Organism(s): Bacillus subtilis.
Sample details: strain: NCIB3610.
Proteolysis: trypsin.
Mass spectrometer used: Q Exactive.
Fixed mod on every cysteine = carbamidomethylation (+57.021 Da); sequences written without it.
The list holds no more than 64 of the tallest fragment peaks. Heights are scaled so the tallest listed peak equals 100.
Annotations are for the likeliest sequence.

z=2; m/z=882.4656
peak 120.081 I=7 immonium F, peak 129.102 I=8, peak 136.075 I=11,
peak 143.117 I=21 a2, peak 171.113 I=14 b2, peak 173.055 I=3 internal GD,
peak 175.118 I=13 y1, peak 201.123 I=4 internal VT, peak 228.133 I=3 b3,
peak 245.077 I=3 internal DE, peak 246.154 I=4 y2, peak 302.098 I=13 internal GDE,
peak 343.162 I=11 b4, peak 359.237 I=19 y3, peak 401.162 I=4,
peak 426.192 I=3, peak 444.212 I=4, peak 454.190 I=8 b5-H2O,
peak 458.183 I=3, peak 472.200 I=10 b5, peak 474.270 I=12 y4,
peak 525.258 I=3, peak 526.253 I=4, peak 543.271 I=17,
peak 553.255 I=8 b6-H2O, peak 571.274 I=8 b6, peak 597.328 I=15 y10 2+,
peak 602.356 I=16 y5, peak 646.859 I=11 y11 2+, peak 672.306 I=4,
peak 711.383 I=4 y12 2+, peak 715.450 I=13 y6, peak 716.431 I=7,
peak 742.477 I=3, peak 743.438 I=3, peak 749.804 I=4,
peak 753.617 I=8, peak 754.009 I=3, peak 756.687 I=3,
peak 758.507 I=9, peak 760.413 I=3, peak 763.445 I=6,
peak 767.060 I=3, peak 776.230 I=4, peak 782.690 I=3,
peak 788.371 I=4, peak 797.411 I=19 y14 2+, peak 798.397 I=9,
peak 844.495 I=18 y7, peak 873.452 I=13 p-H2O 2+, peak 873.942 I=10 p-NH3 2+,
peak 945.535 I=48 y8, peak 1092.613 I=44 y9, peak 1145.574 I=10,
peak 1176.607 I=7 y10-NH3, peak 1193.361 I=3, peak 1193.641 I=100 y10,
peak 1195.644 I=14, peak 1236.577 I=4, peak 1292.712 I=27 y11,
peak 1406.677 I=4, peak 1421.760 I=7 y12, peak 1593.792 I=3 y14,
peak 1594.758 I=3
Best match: GLGDEVTFTEIKDLAR (near certain, 99%)
Formula: C77H126N20O27
Precursor error: +3.7 ppm
Bonds covered: 14 of 15
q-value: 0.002
Species: Bacillus subtilis
Measured neutral mass: 1762.917 Da
Termini: one end was not made by the enzyme